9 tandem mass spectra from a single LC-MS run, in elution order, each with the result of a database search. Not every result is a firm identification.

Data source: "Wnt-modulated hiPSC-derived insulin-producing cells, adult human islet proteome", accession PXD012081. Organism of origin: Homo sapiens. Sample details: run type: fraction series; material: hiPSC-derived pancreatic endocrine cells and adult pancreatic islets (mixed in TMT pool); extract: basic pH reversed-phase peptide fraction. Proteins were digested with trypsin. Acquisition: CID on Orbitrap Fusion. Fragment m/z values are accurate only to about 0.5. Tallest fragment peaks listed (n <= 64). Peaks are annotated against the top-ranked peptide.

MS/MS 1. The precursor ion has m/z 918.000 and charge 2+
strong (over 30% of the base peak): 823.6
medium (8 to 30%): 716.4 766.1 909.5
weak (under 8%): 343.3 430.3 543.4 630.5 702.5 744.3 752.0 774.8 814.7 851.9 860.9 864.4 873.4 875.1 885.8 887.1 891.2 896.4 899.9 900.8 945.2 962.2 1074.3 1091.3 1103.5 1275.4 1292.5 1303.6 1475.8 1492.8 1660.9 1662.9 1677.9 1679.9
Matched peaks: 1292.5 = y10; 1492.8 = y12; 873.4 = b6; 766.1 = b10(2+); 823.6 = b11(2+); 851.9 = b12(2+); 1475.8 = y12-17; 716.4 = a5
Peptide call: (tmt)-ISLSNESNK(tmt)VN(deam)GN
Match probability: 0.98
Precursor neutral mass: 1833.985 Da

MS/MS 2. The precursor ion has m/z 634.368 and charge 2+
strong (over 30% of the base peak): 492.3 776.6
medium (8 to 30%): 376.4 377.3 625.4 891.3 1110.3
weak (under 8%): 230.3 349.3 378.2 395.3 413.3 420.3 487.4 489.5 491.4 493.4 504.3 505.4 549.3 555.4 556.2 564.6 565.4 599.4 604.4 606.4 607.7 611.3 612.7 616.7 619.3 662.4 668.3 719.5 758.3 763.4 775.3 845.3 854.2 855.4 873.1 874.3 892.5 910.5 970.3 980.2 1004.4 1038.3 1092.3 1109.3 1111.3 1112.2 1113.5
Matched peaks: 376.4 = y1; 505.4 = y2; 606.4 = y3; 776.6 = y5; 377.3 = b1; 492.3 = b2; 549.3 = b3; 349.3 = a1; 625.4 = parent-18(2+); 378.2 = b1 iso1; 493.4 = b2 iso1
Peptide call: (tmt)-FN(deam)GITEK(tmt)
Match probability: 0.99
Precursor neutral mass: 1266.721 Da

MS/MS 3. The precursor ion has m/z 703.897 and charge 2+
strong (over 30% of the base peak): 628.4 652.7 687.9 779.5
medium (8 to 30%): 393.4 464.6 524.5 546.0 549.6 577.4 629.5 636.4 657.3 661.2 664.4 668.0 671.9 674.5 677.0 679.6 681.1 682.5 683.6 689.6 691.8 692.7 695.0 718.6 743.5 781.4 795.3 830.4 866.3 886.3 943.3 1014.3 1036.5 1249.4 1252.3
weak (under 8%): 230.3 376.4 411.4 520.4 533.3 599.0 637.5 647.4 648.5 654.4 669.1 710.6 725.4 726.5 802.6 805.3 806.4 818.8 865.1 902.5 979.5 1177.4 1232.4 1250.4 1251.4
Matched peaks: 628.4 = y6; 743.5 = y7; 830.4 = y8; 943.3 = y9; 393.4 = b1; 577.4 = b3; 664.4 = b4; 779.5 = b5; 866.3 = b6; 979.5 = b7; 1036.5 = b8; 411.4 = y4-17; 524.5 = y5-17; 725.4 = y7-18; 726.5 = y7-17; 647.4 = b4-17; 636.4 = a4; 695.0 = parent-18(2+); 629.5 = y6 iso1
Peptide call: (tmt)-YALSN(deam)SIGPVR
Match probability: 0.99
Precursor neutral mass: 1405.779 Da

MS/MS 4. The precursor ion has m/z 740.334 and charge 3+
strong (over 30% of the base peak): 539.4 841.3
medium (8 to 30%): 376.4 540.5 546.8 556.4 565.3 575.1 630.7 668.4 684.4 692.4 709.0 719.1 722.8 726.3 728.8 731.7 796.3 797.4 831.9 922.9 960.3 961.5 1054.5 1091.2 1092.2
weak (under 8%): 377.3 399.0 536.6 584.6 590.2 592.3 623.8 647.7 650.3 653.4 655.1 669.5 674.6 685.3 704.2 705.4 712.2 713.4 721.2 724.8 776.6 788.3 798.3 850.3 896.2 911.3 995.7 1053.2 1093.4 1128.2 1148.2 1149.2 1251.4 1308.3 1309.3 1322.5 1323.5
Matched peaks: 376.4 = y1; 539.4 = y2; 668.4 = y3; 796.3 = y4; 911.3 = y5; 630.7 = y8(2+); 726.3 = b4; 960.3 = b6; 575.1 = b8(2+); 841.3 = b12(2+); 650.3 = y3-18; 1054.5 = y6-17; 831.9 = b12-18(2+); 540.5 = y2 iso1; 669.5 = y3 iso1
Peptide call: (tmt)-FM(ox)SDAYMGC(cam)DQEYK(tmt)
Match probability: 0.98
Precursor neutral mass: 2217.980 Da

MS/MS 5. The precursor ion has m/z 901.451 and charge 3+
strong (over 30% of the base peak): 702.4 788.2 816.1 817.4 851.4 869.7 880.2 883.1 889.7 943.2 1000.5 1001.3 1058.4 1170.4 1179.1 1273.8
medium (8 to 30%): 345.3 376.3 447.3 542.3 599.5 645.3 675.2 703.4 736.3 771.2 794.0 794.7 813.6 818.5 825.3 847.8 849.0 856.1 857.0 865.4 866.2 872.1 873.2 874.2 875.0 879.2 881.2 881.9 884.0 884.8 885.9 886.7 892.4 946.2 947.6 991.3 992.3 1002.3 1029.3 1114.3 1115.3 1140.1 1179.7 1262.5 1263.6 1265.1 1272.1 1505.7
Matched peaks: 376.3 = y1; 447.3 = y2; 645.3 = y4; 702.4 = y5; 817.4 = y6; 946.2 = y7; 542.3 = y8(2+); 794.7 = y12(2+); 851.4 = y13(2+); 1179.7 = y19(2+); 345.3 = b1; 1114.3 = b8; 879.2 = b13(2+); 943.2 = b14(2+); 1029.3 = b16(2+); 1001.3 = b15(2+) or b7; 703.4 = y5 iso1; 818.5 = y6 iso1
Peptide call: (tmt)-DQVTAQEIFQDN(deam)HEDGPTAK(tmt)
Match probability: 0.40
Close rivals: (tmt)-DQVTAQEIFQ(deam)DNHEDGPTAK(tmt) (prob. 0.25); (tmt)-DQVTAQ(deam)EIFQDNHEDGPTAK(tmt) (prob. 0.10); (tmt)-DQ(deam)VTAQEIFQDNHEDGPTAK(tmt) (prob. 0.10)
The doubt is over which residue is modified.
Precursor neutral mass: 2701.331 Da

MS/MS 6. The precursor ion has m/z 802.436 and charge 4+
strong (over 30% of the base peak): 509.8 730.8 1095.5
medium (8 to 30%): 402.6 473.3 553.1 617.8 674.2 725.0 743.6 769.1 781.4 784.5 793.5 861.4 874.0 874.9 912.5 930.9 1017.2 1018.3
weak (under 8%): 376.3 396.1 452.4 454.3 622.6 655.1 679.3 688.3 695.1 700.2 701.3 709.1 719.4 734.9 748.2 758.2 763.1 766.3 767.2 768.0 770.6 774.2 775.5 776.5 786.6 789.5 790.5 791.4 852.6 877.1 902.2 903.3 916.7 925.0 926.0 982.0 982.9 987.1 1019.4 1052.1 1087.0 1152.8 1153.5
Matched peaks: 553.1 = y6(2+); 674.2 = y8(2+); 861.4 = y11(2+); 925.0 = y12(2+); 982.0 = y13(2+); 688.3 = b4; 402.6 = b5(2+); 902.2 = b6; 1017.2 = b7; 743.6 = b11(2+); 874.0 = b13(2+); 930.9 = b14(2+); 730.8 = y9(2+) or y15(3+); 1095.5 = y15(2+) or b17(2+); 1018.3 = b7 iso1
Peptide call: (tmt)-SHYADVDPENQNFLLESNLGK(tmt)K(tmt) at M+1
Match probability: 0.95
Precursor neutral mass: 3205.715 Da (M+1 peak)

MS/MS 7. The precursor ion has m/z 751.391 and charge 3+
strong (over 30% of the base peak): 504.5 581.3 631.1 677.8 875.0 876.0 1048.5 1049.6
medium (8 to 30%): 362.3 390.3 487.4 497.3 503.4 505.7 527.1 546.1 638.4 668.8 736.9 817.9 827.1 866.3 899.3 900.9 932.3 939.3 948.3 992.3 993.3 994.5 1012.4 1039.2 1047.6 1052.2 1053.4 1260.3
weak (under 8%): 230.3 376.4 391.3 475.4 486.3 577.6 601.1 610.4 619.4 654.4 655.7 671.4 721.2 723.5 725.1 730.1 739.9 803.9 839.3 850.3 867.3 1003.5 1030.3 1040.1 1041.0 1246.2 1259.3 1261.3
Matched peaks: 376.4 = y1; 504.5 = y2; 619.4 = y3; 527.1 = y7(2+); 577.6 = y8(2+); 677.8 = y10(2+); 827.1 = y13(2+); 932.3 = y15(2+); 390.3 = b1; 503.4 = b2; 671.4 = b4; 899.3 = b6; 601.1 = b9(2+); 875.0 = b14(2+); 939.3 = b15(2+); 487.4 = y2-17; 362.3 = a1; 475.4 = a2; 817.9 = b13(2+) or y13-18(2+); 391.3 = b1 iso1; 505.7 = y2 iso1
Peptide call: (tmt)-C(cam)IPALDSLTPANEDQK(tmt) and a sodium ion in place of a proton (+21.982 Da), position not fixed by the fragments
Match probability: 0.90
Precursor neutral mass: 2251.151 Da

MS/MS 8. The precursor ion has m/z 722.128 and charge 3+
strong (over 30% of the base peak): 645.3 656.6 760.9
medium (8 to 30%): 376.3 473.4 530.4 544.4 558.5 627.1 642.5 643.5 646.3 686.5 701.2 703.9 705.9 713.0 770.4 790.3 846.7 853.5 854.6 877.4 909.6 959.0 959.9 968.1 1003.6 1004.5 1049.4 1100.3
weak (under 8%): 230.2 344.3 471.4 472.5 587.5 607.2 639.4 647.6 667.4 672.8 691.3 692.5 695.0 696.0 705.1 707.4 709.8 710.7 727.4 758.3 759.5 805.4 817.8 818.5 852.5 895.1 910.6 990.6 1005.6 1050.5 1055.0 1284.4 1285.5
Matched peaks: 376.3 = y1; 473.4 = y2; 643.5 = y4; 853.5 = y6; 703.9 = y9(2+); 760.9 = y10(2+); 344.3 = b1; 645.3 = b4; 558.5 = b6(2+); 656.6 = b8(2+); 846.7 = b12(2+); 895.1 = b13(2+); 852.5 = y12-18(2+); 647.6 = b8-18(2+); 530.4 = y3 or b3; 646.3 = b4 iso1; 854.6 = y6 iso1
Peptide call: (tmt)-NVSN(deam)LK(tmt)PVPLIGPK(tmt)
Match probability: 0.75
Close rivals: (tmt)-N(deam)VSNLK(tmt)PVPLIGPK(tmt) (prob. 0.25)
The doubt is over which residue is modified.
Precursor neutral mass: 2163.362 Da

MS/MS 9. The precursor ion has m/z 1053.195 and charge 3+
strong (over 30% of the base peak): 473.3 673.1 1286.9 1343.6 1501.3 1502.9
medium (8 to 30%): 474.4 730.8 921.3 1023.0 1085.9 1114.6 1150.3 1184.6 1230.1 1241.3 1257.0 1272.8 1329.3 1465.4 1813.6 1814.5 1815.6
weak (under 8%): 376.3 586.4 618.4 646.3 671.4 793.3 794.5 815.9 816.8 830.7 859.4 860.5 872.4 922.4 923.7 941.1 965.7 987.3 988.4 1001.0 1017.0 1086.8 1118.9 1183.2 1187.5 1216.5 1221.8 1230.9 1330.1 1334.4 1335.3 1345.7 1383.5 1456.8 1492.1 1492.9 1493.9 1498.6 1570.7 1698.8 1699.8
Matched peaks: 376.3 = y1; 473.3 = y2; 586.4 = y3; 859.4 = y5; 987.3 = y7; 673.1 = y8(2+); 730.8 = y9(2+); 830.7 = y11(2+); 1118.9 = y15(2+); 1183.2 = y16(2+); 1257.0 = y17(2+); 646.3 = b4; 793.3 = b5; 921.3 = b6; 1498.6 = b10; 1813.6 = b13; 1085.9 = b14(2+); 1114.6 = b15(2+); 1150.3 = b16(2+); 1230.1 = b17(2+); 1286.9 = b18(2+); 1343.6 = b19(2+); 1570.7 = y10-18; 474.4 = y2 iso1; 860.5 = y5 iso1; 922.4 = b6 iso1; 988.4 = y7 iso1; 1814.5 = b13 iso1
Peptide call: (tmt)-YN(-nh3)GVFQEC(cam)C(cam)QAEDK(tmt)GAC(cam)LLPK(tmt)
Match probability: 0.70
Close rivals: something else (prob. 0.30)
Precursor neutral mass: 3156.563 Da